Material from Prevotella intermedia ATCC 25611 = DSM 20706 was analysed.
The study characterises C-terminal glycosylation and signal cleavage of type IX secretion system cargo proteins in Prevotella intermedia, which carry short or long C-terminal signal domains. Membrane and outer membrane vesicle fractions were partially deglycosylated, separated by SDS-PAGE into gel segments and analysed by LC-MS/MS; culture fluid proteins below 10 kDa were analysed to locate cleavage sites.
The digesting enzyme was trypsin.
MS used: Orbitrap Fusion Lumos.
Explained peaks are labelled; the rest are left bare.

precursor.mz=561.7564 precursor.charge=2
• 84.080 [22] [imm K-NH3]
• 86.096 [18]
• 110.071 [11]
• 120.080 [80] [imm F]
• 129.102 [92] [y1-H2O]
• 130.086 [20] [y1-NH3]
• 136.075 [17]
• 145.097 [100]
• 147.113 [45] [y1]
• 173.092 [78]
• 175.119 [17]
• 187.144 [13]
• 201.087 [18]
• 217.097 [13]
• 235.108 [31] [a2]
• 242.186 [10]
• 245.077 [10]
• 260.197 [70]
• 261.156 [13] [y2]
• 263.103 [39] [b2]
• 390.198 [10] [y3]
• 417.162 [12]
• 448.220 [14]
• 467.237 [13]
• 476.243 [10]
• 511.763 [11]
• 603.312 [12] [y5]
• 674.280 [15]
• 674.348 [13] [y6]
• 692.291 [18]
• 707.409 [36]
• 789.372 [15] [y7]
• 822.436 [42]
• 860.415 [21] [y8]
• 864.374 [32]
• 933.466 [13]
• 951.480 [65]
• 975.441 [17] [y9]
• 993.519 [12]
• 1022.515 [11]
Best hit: FDAN(+0.98)ANVENK [secure, 99%]
Elemental formula: C47H71N13O19
Calculated monoisotopic mass: 1121.4989 Da
Intensity explained: 39%
Measured neutral mass: 1121.498 Da